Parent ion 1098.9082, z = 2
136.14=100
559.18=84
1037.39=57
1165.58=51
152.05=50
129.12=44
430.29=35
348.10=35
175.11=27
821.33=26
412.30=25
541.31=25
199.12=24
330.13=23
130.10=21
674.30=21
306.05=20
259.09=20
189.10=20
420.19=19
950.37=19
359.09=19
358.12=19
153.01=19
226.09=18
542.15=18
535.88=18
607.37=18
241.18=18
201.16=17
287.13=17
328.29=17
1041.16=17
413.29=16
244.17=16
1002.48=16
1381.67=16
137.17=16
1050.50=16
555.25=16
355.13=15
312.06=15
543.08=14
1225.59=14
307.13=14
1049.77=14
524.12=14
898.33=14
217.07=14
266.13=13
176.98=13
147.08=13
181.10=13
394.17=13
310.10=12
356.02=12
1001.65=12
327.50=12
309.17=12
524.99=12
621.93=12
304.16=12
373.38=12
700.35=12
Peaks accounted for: 175.11 is y1, 304.16 is y2, 217.07 is b2, 287.13 is y2-NH3, 373.38 is y3-H3PO4, 430.29 is y4-H3PO4, 559.18 is y5-H3PO4, 674.30 is y6-H3PO4, 821.33 is y7-H3PO4, 950.37 is y8-H3PO4, 1037.39 is y9-H3PO4, 1165.58 is y10-H3PO4, 1381.67 is y12-H3PO4, 199.12 is b2-H2O, 700.35 is b6-H2O, 898.33 is b16-H3PO4^2+, 189.10 is a2
Leading candidate: ESEENETDKSEFDEGS(+79.97)ER
Chance of being right: 99%
Precursor error: +0.1 ppm
Matched intensity: 33%
Bond coverage: 3 of 17
Protein: 17S U2 SnRNP complex component HTATSF1 (Htatsf1, Q8BGC0)
Protein positions: 589-606
Species: Mus musculus
Stretches of unproven order: E1-S2, E3-S16

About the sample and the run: Biological source: Mus musculus. MS used: Orbitrap Fusion Lumos. MS2 resolution: low (0.5 m/z tolerance).